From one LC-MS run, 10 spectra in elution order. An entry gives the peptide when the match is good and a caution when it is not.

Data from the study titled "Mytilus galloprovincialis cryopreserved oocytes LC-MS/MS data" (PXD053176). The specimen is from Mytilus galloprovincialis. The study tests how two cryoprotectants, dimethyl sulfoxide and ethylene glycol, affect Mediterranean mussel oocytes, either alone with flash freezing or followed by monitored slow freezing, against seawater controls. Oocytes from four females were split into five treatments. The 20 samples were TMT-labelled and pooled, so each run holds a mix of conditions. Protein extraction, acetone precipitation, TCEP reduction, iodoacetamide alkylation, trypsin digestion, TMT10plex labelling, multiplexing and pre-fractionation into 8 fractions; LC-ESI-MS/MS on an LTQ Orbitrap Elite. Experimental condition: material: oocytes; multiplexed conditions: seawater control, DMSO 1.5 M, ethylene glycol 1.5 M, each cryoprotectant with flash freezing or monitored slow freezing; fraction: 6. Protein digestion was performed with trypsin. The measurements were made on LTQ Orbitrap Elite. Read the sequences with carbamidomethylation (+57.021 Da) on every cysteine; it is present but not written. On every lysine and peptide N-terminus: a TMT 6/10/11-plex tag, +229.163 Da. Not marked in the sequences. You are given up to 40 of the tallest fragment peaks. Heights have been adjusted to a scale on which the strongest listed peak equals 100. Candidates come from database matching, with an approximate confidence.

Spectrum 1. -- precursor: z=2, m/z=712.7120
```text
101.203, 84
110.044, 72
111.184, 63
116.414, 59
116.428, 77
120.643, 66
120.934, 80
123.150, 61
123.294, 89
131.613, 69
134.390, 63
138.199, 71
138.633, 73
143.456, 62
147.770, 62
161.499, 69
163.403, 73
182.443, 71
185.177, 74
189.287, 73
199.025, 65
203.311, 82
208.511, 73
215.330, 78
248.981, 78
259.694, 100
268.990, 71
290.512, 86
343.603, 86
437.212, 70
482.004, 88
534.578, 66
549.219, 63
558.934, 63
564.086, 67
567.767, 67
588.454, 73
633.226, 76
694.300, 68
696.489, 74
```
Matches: no confident match

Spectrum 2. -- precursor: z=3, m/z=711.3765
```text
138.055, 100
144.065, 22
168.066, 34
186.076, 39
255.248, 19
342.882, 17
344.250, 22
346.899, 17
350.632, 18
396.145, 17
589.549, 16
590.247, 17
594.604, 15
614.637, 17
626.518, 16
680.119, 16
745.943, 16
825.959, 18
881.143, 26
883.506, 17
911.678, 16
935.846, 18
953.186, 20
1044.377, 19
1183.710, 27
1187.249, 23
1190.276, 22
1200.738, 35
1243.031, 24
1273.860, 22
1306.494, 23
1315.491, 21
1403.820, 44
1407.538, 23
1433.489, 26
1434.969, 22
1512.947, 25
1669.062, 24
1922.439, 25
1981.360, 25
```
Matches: unidentified

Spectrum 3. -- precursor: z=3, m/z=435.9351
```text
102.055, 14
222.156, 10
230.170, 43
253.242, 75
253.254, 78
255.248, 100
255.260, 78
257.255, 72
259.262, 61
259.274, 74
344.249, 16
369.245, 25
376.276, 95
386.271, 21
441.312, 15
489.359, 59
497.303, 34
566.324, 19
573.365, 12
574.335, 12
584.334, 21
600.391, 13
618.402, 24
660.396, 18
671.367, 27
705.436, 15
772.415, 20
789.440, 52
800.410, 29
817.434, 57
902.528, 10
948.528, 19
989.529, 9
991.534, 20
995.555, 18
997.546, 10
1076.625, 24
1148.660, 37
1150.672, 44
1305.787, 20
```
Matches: {"RQSSELK": "probable"}
Modifications: only the fixed ones | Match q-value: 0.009 | From protein: Vitellogenin (MGAL_10B083961, A0A8B6F3S5)
Assigned peaks: 102.06 = E immonium, 230.17 = whole tag, 376.28 = y1, 386.27 = b1, 489.36 = y2, 497.30 = b2-NH3, 573.37 = a3, 584.33 = b3-NH3, 600.39 = y3-H2O, 618.40 = y3, 671.37 = b4-NH3, 705.44 = y4, 789.44 = a5, 800.41 = b5-NH3, 817.43 = b5, 1305.79 = parent

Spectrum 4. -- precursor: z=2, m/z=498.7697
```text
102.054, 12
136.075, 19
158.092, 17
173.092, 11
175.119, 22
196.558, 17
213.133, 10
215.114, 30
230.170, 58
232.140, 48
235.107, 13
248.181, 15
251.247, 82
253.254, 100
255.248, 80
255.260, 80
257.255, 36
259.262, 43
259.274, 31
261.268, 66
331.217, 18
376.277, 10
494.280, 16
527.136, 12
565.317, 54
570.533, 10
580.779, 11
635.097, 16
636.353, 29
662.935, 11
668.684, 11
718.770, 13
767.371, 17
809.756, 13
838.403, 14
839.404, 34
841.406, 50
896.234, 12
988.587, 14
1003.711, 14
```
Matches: {"TYAAEGR": "probable"}
Modifications: only the fixed ones | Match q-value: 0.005
Assigned peaks: 102.05 = E immonium, 136.08 = Y immonium, 158.09 = y1-NH3, 175.12 = y1, 215.11 = y2-NH3, 230.17 = whole tag, 232.14 = y2, 331.22 = b1, 494.28 = b2, 565.32 = b3, 636.35 = b4

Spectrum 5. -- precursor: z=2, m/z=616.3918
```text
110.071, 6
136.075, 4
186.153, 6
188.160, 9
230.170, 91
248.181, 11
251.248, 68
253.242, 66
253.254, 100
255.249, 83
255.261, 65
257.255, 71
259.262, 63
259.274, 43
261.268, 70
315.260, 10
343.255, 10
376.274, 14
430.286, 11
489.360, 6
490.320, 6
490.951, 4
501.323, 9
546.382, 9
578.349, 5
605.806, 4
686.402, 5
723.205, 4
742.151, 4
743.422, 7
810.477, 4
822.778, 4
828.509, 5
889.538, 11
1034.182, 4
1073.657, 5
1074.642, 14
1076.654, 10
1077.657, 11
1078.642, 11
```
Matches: {"LSANAGLK": "probable"}
Modifications: only the fixed ones | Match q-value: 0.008 | From protein: Ran-binding protein 3 (MGAL_10B011281, A0A8B6GXA0)
Assigned peaks: 230.17 = whole tag, 315.26 = a1, 343.26 = b1, 376.27 = y1, 430.29 = b2, 489.36 = y2, 501.32 = b3, 546.38 = y3, 686.40 = b5, 743.42 = b6, 889.54 = y7

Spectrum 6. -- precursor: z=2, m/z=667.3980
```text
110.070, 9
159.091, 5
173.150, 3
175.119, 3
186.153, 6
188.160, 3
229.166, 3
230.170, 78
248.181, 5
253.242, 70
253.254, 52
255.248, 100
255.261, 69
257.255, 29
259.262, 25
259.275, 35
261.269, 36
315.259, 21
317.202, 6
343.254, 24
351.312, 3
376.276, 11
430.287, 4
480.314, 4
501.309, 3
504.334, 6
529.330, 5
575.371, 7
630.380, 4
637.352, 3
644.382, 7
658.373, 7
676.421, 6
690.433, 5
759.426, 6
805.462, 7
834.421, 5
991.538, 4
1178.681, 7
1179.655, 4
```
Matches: {"LWETAQK": "probable"}
Modifications: only the fixed ones | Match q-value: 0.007 | From protein: Nadph:adrenodoxin mitochondrial-like (AM593_05905, A0A409V7H3)
Assigned peaks: 159.09 = W immonium, 230.17 = whole tag, 315.26 = a1, 343.25 = b1, 376.28 = y1, 504.33 = y2, 529.33 = b2, 575.37 = y3, 630.38 = a3, 658.37 = b3, 676.42 = y4, 759.43 = b4, 805.46 = y5, 991.54 = y6

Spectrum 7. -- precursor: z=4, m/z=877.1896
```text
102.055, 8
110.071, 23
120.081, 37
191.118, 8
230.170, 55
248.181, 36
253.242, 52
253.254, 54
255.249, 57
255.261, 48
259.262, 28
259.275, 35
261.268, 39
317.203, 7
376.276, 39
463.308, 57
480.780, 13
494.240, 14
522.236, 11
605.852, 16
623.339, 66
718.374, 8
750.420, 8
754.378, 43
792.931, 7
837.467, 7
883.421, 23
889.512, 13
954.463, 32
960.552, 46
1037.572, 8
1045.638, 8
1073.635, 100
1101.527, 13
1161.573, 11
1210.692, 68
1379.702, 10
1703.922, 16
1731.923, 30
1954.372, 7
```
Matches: no peptide assigned

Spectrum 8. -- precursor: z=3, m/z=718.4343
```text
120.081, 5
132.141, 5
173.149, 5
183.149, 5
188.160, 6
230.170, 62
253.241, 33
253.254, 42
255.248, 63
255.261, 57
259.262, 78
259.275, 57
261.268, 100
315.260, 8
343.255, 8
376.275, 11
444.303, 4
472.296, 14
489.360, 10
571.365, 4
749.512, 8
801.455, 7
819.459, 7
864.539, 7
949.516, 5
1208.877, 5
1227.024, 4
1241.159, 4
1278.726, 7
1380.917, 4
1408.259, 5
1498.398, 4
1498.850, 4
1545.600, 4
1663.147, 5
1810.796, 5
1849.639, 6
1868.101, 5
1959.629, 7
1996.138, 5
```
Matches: {"LEVTEMKDFIIK": "probable"}
Modifications: only the fixed ones | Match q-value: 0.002 | From protein: Thioredoxin domain-containing protein (MGAL_10B068796, A0A8B6HM16)
Assigned peaks: 120.08 = F immonium, 230.17 = whole tag, 315.26 = a1, 343.26 = b1, 376.28 = y1, 444.30 = a2, 472.30 = b2, 489.36 = y2, 571.37 = b3, 749.51 = y4, 801.46 = b5, 864.54 = y5

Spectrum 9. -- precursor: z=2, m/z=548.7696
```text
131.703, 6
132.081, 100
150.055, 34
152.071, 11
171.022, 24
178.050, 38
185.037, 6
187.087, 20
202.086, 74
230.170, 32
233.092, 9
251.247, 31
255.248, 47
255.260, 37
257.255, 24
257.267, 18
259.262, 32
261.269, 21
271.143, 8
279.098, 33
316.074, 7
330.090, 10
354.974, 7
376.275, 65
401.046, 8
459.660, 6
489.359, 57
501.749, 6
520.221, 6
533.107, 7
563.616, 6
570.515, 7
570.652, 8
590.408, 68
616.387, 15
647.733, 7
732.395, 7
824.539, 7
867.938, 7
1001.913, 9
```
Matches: unidentified

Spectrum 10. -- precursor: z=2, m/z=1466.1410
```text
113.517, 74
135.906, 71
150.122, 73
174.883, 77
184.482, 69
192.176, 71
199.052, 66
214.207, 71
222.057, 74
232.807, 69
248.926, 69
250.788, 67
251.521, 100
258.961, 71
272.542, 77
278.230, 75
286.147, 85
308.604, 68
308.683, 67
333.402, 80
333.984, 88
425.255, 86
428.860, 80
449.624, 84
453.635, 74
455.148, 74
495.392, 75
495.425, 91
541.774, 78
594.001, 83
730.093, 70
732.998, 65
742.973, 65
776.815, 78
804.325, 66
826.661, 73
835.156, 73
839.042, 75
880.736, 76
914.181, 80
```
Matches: no reliable match